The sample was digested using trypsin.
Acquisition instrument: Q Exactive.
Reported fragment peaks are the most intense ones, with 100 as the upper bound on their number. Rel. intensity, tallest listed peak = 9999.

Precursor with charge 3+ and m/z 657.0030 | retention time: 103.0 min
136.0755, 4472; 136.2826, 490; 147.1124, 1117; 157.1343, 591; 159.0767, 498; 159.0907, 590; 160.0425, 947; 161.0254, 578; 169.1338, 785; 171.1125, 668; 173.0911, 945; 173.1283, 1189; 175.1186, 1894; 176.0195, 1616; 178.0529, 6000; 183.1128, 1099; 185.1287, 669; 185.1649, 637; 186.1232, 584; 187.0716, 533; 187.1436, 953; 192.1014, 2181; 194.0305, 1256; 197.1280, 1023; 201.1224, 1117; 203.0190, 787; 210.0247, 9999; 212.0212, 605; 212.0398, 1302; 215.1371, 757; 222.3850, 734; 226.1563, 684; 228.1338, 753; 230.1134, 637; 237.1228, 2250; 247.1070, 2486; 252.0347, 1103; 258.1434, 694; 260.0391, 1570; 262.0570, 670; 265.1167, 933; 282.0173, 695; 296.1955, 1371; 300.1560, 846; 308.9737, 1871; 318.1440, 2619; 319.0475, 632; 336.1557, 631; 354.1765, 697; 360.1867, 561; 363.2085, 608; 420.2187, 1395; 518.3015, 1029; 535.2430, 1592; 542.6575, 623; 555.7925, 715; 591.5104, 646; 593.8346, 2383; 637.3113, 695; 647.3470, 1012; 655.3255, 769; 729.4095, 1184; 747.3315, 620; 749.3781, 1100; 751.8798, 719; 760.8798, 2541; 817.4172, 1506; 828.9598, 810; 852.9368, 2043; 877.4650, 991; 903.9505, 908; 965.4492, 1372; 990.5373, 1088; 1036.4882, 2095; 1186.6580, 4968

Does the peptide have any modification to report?
No.

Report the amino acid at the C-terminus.
Arginine (R)

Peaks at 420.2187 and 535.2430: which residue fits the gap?
The spacing of 115.0243 matches aspartate (D), whose residue mass is 115.0269.

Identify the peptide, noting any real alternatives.
YTAIGELGKATDTLDSTGR (prob. 0.99)

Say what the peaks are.
  136.0755 immonium Y
  175.1186 y1
  237.1228 a2
  247.1070 b2-H2O
  265.1167 b2
  300.1560 int. IGE
  318.1440 b3-H2O
  336.1557 b3
  420.2187 y4
  535.2430 y5
  749.3781 y7
  751.8798 y15-H2O^2
  760.8798 y15^2
  817.4172 y16^2
  852.9368 y17^2
  965.4492 y9
  1036.4882 y10